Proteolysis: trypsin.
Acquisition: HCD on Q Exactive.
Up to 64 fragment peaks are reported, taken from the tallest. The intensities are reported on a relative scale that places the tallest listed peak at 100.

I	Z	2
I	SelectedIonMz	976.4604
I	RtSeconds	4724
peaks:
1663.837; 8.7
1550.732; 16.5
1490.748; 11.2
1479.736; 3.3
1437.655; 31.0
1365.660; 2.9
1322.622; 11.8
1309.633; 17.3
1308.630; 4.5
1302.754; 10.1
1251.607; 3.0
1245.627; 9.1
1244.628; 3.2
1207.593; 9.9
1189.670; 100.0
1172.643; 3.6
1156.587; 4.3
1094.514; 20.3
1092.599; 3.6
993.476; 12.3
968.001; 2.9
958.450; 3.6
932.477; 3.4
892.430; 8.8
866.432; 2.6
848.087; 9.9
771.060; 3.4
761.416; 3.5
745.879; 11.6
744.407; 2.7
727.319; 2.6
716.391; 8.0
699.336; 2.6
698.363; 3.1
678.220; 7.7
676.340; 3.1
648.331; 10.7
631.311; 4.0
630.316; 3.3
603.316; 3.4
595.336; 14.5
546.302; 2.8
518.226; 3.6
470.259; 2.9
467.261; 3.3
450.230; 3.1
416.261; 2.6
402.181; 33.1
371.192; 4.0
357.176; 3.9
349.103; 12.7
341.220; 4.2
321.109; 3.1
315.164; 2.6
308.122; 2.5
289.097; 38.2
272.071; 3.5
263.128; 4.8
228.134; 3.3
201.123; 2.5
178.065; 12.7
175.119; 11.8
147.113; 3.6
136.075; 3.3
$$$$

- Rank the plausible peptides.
  C[Carbamidomethyl]QLLDDLTTSEMEQLR (prob. 0.99)

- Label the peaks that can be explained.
  175.119: y1 | 272.071: b2-NH3 | 289.097: b2 | 371.192: EQL internal | 402.181: b3 | 416.261: y3 | 470.259: QLLD internal | 676.340: y5 | 727.319: b6-H2O | 892.430: y7 | 993.476: y8 | 1094.514: y9 | 1207.593: y10 | 1322.622: y11 | 1437.655: y12 | 1550.732: y13 | 1663.837: y14

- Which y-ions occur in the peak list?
  y1, y3, y5, y7, y8, y9, y10, y11, y12, y13 and y14.

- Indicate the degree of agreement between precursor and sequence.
  The error is +1.8 ppm relative to the theoretical m/z of 976.4586.